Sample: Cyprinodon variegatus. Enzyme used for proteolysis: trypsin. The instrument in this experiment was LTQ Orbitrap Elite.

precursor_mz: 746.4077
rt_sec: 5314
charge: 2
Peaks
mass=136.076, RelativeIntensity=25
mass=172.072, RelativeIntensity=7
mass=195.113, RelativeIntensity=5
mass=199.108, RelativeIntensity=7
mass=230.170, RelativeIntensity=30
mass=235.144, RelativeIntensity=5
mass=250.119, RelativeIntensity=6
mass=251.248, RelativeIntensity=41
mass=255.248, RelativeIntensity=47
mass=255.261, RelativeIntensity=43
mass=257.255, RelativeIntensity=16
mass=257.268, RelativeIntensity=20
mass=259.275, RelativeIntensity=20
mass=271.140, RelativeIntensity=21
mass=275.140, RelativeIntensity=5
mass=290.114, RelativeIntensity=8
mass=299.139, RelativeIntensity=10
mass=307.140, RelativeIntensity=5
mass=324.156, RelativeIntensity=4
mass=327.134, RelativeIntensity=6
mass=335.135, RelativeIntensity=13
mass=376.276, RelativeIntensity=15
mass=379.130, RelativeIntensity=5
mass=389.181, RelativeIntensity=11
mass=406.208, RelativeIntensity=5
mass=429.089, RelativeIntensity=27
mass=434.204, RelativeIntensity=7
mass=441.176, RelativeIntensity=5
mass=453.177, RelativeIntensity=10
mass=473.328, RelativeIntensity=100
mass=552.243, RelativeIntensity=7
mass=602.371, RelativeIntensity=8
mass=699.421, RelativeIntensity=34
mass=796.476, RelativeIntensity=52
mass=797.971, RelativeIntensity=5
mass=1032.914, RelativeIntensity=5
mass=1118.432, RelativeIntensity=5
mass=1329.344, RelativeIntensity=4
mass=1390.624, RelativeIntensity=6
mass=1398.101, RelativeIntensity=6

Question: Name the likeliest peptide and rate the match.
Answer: VGNYYVPPEPK(+229.16)
Certainty: confident

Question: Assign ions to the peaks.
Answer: {"immonium Y": 136.076, "cleaved tag": 230.170, "b3": 271.140, "int(PPE)": 324.156, "int(GNY)": 335.135, "y1": 376.276, "a4": 406.208, "b4": 434.204, "int(NYY)": 441.176, "y2": 473.328, "y3": 602.371, "y4": 699.421, "y5": 796.476}

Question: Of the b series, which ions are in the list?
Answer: b3 and b4.

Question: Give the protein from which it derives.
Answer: Large ribosomal subunit protein uL30 (A0A3Q2CRE4), residues 75 to 85.

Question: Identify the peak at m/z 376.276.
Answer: m/z: 376.276 | Ion: y1 | Description: the last residue (K), charge 1+